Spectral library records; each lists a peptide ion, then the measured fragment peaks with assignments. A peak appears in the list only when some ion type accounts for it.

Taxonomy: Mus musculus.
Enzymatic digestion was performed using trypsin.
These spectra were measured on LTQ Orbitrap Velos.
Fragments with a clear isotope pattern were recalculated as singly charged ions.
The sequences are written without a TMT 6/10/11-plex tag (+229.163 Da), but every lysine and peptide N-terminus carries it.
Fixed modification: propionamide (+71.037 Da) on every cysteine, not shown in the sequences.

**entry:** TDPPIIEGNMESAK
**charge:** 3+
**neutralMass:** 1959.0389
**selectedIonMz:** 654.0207
mass,relative abundance,Ion
102.055,126,imm. E
172.073,48,int. GN
215.139,50,int. IE-CO
230.171,113,whole tag
243.135,120,int. IE
301.114,58,int. EGN
376.276,239,y1
446.247,517,b2
447.312,261,y2
534.346,742,y3
543.300,277,b3
640.354,151,b4
663.390,494,y4
725.443,102,a5
753.438,999,b5
794.430,123,y5
866.522,459,b6
948.466,83,y7-NH3
965.501,63,y7
1094.547,67,y8
END
ID confidence: 99%